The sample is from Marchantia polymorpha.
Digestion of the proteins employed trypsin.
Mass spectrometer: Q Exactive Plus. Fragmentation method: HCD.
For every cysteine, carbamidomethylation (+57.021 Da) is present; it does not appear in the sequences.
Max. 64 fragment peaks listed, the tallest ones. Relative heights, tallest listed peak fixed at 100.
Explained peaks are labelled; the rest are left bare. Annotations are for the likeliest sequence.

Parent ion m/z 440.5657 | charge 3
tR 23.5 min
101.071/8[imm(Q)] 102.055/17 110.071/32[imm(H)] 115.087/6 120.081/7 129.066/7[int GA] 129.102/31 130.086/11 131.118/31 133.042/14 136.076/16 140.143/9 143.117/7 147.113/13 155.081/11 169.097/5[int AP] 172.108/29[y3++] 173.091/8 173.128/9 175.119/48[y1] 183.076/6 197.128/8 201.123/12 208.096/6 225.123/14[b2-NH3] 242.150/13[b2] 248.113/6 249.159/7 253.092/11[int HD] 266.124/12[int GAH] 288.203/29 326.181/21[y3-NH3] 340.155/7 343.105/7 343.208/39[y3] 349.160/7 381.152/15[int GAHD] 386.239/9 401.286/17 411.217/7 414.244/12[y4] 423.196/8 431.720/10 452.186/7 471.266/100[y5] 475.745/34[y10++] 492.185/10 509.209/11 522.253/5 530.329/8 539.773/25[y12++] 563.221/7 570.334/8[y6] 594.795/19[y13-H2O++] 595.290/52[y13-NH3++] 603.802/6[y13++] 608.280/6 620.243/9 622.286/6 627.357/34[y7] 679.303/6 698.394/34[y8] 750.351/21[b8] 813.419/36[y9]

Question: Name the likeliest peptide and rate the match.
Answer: LQGAHDAGVGAPAR
Probability: 0.99